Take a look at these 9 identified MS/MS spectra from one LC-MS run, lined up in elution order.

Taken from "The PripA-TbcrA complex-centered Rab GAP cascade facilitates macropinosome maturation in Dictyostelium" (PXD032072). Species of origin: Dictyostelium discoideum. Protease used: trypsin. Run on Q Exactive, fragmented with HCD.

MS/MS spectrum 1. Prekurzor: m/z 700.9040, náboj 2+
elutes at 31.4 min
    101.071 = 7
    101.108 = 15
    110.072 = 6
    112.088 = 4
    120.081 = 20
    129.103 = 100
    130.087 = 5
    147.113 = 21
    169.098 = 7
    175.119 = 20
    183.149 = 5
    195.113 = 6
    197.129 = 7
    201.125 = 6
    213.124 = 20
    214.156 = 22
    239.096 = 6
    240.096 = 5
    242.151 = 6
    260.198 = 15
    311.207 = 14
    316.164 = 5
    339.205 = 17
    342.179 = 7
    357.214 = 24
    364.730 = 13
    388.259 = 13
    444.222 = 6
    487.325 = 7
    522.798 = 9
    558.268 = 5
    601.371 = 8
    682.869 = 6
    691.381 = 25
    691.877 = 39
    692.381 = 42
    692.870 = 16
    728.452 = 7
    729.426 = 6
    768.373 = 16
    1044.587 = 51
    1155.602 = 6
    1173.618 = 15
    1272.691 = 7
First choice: KVEPAFQNVQLK
Chance of being right: 0.99
Formula: C64H105N17O18
Monoisotopic mass: 1399.7823 Da
Precursor mass error: +7.9 ppm
Precursor neutral mass: 1399.793 Da
Peak assignments: 101.071 is Imm-Q | 101.108 is a1 | 120.081 is Imm-F | 129.103 is y1-H2O | 130.087 is y1-NH3 | 147.113 is y1 | 169.098 is int(PA) | 214.156 is int(QL-CO) | 242.151 is int(QL) | 260.198 is y2 | 316.164 is int(PAF) | 339.205 is b3-H2O | 342.179 is int(QNV) | 357.214 is b3 | 388.259 is y3 | 444.222 is int(PAFQ) | 487.325 is y4 | 522.798 is y9 2+ | 558.268 is int(PAFQN) | 601.371 is y5 | 692.381 is prec-NH3 2+ | 729.426 is y6 | 1044.587 is y9 | 1155.602 is y10-H2O | 1173.618 is y10 | 1272.691 is y11

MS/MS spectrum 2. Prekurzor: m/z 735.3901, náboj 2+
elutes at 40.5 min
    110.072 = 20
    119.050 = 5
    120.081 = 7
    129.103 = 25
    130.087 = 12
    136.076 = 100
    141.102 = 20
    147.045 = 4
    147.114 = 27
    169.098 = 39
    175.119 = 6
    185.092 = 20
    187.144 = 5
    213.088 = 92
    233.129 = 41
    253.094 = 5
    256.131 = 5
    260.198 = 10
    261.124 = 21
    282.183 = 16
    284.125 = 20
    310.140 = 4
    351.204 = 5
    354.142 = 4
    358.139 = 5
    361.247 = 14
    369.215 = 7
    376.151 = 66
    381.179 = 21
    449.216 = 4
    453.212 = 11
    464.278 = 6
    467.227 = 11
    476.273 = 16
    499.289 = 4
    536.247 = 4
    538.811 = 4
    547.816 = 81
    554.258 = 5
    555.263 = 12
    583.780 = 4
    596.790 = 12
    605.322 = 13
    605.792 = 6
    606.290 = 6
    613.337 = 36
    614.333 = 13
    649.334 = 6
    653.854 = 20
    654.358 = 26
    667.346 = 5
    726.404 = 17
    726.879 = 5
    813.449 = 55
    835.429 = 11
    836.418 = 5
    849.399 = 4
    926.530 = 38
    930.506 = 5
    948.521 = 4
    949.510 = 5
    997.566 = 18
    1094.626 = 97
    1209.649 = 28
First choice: YPDPAISIHDTIK
Chance of being right: 0.99
Formula: C67H104N16O21
Monoisotopic mass: 1468.7562 Da
Precursor mass error: +6.4 ppm
Precursor neutral mass: 1468.766 Da
Peak assignments: 110.072 is Imm-H | 129.103 is y1-H2O | 130.087 is y1-NH3 | 136.076 is Imm-Y | 141.102 is int(PA-CO) | 147.114 is y1 | 169.098 is int(PA) | 185.092 is int(PD-CO) | 213.088 is int(PD) | 233.129 is a2 | 253.094 is int(HD) | 260.198 is y2 | 261.124 is b2 | 282.183 is int(PAI) | 284.125 is int(DPA) | 310.140 is int(PDP) | 354.142 is int(HDT) | 358.139 is b3-H2O | 361.247 is y3 | 369.215 is int(PAIS) | 376.151 is b3 | 381.179 is int(PDPA) | 453.212 is int(SIHD) | 467.227 is int(IHDT) | 476.273 is y4 | 499.289 is y9 2+ | 538.811 is y10-H2O 2+ | 547.816 is y10 2+ | 555.263 is b10 2+ | 596.790 is b11-H2O 2+ | 605.322 is y11 2+ | 605.792 is b11 2+ | 606.290 is b11 2+ M+1 | 613.337 is y5 | 653.854 is y12 2+ | 654.358 is y12 2+ M+1 | 726.879 is prec-NH3 2+ | 813.449 is y7 | 926.530 is y8 | 997.566 is y9 | 1094.626 is y10 | 1209.649 is y11

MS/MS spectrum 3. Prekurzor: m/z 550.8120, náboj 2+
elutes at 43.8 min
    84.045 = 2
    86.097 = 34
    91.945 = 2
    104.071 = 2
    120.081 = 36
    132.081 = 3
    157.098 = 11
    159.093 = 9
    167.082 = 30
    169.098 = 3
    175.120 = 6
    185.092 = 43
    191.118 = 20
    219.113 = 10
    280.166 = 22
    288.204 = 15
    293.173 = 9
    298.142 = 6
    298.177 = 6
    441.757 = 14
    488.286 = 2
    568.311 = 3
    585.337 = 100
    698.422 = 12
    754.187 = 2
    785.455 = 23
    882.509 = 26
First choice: FAPSIPAEIR
Chance of being right: 0.99
Formula: C51H81N13O14
Monoisotopic mass: 1099.6026 Da
Precursor mass error: +6.2 ppm
Precursor neutral mass: 1099.609 Da
Peak assignments: 84.045 is Imm-E-H2O | 86.097 is Imm-L/I | 120.081 is Imm-F | 157.098 is int(PS-CO) | 167.082 is int(PS-H2O) | 169.098 is int(AP) | 175.120 is y1 | 185.092 is int(PS) | 191.118 is a2 | 219.113 is b2 | 280.166 is int(PSI-H2O) | 288.204 is y2 | 293.173 is y5 2+ | 298.142 is int(PAE) | 298.177 is int(PSI) | 441.757 is y8 2+ | 488.286 is y4 | 568.311 is y5-NH3 | 585.337 is y5 | 698.422 is y6 | 785.455 is y7 | 882.509 is y8

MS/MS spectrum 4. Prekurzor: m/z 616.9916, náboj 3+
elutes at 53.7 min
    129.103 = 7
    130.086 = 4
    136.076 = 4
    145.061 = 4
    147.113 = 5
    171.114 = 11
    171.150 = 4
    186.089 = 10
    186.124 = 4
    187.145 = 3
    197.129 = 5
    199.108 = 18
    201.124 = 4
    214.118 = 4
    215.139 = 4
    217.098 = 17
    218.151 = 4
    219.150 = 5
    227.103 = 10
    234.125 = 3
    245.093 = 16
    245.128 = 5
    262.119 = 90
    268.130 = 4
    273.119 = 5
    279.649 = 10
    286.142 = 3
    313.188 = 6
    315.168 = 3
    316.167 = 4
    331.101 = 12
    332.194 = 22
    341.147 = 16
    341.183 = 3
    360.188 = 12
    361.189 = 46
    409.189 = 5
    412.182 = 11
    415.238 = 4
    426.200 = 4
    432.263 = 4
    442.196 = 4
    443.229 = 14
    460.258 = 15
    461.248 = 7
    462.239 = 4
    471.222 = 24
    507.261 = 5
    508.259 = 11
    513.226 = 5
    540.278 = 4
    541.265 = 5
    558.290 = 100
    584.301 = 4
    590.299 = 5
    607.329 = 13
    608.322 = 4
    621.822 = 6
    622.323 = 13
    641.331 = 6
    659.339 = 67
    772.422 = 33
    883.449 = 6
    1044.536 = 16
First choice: FNVVFPTSGQITPENAK
Chance of being right: 0.99
Formula: C84H129N21O26
Monoisotopic mass: 1847.9418 Da
Precursor mass error: +6.1 ppm
Precursor neutral mass: 1847.953 Da
Peak assignments: 129.103 is y1-H2O | 130.086 is y1-NH3 | 145.061 is int(SG) | 147.113 is y1 | 171.114 is int(PT-CO) | 186.089 is int(GQ) | 186.124 is int(NV-CO) | 187.145 is int(IT-CO) | 197.129 is int(IT-H2O) | 199.108 is int(PT) | 201.124 is y2-NH3 | 214.118 is int(NV) | 215.139 is int(IT) | 218.151 is y2 | 227.103 is int(PE) | 234.125 is a2 | 245.093 is b2-NH3 | 245.128 is int(FP) | 262.119 is b2 | 268.130 is int(PTS-H2O) | 273.119 is int(SGQ) | 279.649 is y5 2+ | 286.142 is int(PTS) | 313.188 is int(NVV) | 315.168 is y3-NH3 | 332.194 is y3 | 341.147 is int(PEN) | 361.189 is b3 | 412.182 is int(PENA) | 432.263 is a4 | 442.196 is int(TPEN) | 443.229 is b4-NH3 | 460.258 is b4 | 471.222 is int(PTSGQ) | 540.278 is y5-H2O | 541.265 is y5-NH3 | 558.290 is y5 | 590.299 is b5-NH3 | 607.329 is b5 | 621.822 is y12 2+ | 641.331 is y6-H2O | 659.339 is y6 | 772.422 is y7 | 883.449 is y8-NH3 | 1044.536 is y10

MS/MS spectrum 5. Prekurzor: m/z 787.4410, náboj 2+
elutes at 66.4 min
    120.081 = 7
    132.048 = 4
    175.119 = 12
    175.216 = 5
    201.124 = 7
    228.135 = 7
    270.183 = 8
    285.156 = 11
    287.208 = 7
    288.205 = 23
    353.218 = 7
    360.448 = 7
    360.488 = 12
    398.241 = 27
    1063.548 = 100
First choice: LGVQIPSEFLSDIR
Chance of being right: 0.90
Formula: C71H116N18O22
Monoisotopic mass: 1572.8512 Da
Precursor mass error: +10.3 ppm
Precursor neutral mass: 1572.867 Da
Peak assignments: 120.081 is Imm-F | 175.119 is y1 | 201.124 is int(LS) | 228.135 is int(VQ) | 270.183 is b3 | 285.156 is int(GVQ) | 288.205 is y2 | 398.241 is b4 | 1063.548 is y9

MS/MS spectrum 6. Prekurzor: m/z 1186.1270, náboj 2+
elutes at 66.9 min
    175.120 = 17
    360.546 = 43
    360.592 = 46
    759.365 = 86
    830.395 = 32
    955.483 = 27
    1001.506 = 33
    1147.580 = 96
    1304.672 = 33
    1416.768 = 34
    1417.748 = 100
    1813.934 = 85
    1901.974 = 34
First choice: LANTASPSNVLGVFGLAPQTEER
Chance of being right: 0.90
Formula: C103H167N29O35
Monoisotopic mass: 2370.2179 Da
Precursor mass error: +9.1 ppm
Precursor neutral mass: 2370.239 Da
Peak assignments: 175.120 is y1 | 759.365 is y6 | 830.395 is y7 | 955.483 is b10 | 1147.580 is y10 | 1416.768 is y13 | 1813.934 is y17

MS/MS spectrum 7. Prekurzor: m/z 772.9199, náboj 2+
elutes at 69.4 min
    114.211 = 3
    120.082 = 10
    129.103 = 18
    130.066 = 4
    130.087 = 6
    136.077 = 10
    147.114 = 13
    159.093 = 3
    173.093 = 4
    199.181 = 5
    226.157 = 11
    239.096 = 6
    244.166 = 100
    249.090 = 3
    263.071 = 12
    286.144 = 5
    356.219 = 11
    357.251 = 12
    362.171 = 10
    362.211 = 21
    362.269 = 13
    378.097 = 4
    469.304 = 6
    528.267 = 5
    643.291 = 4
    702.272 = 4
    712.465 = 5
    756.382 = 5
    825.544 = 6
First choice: ATM(+15.99)DDGLLEIIIPK
Chance of being right: 0.90
Formula: C68H117N15O23S
Monoisotopic mass: 1543.8167 Da
Precursor mass error: +5.5 ppm
Precursor neutral mass: 1543.825 Da
Peak assignments: 129.103 is y1-H2O | 130.087 is y1-NH3 | 147.114 is y1 | 173.093 is b2 | 226.157 is y2-H2O | 244.166 is y2 | 249.090 is int(TM(+15.99)) | 263.071 is int(M(+15.99)D) | 286.144 is int(DGL) | 356.219 is int(LLE) | 357.251 is y3 | 378.097 is int(M(+15.99)DD) | 469.304 is int(LLEI) | 702.272 is b7-H2O | 712.465 is y6 | 825.544 is y7

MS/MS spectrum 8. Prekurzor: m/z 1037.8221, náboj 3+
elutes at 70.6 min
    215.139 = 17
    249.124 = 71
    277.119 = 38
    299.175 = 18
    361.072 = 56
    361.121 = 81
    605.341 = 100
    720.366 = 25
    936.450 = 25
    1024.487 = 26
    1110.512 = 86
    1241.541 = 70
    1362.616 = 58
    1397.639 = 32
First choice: EFITADQSWSHLDIAGVMSSSEDGPYIR
Chance of being right: 0.90
Formula: C136H203N35O47S
Monoisotopic mass: 3110.4291 Da
Precursor mass error: +4.9 ppm
Precursor neutral mass: 3110.444 Da
Peak assignments: 215.139 is int(IT) | 249.124 is a2 | 277.119 is b2 | 605.341 is y5 | 720.366 is y6 | 936.450 is y8 | 1110.512 is y10 | 1241.541 is y11 | 1397.639 is y13

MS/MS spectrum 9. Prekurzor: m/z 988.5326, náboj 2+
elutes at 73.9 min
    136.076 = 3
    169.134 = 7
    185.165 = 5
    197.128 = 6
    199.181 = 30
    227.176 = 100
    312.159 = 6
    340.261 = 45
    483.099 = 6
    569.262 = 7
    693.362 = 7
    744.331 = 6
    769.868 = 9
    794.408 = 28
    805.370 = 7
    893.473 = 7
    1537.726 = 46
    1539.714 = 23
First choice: LLLVPVDSDMVTIDNFGK
Chance of being right: 0.90
Formula: C89H146N20O28S
Monoisotopic mass: 1975.0336 Da
Precursor mass error: +8.6 ppm
Precursor neutral mass: 1975.051 Da
Peak assignments: 169.134 is int(VP-CO) | 197.128 is int(VP) | 199.181 is a2 | 227.176 is b2 | 312.159 is int(PVD) | 340.261 is b3 | 693.362 is y6 | 794.408 is y7 | 893.473 is y8 | 1537.726 is y14